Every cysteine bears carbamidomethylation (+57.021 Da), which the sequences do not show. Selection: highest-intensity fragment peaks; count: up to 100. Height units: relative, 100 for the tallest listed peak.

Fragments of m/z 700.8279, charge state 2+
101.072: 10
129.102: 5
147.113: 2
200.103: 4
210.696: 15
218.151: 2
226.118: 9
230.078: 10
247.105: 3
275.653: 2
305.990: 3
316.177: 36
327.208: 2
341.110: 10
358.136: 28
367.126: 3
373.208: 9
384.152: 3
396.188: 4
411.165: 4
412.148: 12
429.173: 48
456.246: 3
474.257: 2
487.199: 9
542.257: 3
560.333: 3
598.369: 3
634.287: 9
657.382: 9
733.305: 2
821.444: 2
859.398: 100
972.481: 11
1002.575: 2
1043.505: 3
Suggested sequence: DNQAIPQCTPEK
Estimated confidence: confident
Modifications: only the fixed ones; Formula: C57H93N17O22S; Theoretical neutral mass: 1399.6402 Da; Precursor mass error: +0.8 ppm; Cleavages seen: 8 of 11; Neutral mass: 1399.641 Da; Stretches of unproven order: D1-N2, P6-Q7, P10-E11
Marked peaks:
imm(Q)	101.072
y1-H2O	129.102
y1	147.113
QA internal	200.103
PQ internal	226.118
b2	230.078
b3-NH3	341.110
b3	358.136
y3	373.208
b4-H2O	411.165
b4-NH3	412.148
b4	429.173
y4-H2O	456.246
y4	474.257
PQCT internal	487.199
b5	542.257
y5	634.287
y7	859.398
y8	972.481

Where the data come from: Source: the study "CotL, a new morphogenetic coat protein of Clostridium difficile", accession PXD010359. The sample was prepared from Clostridioides difficile 630. Peptides were produced with trypsin as the protease. MS/MS on Q Exactive HF, fragmentation by HCD.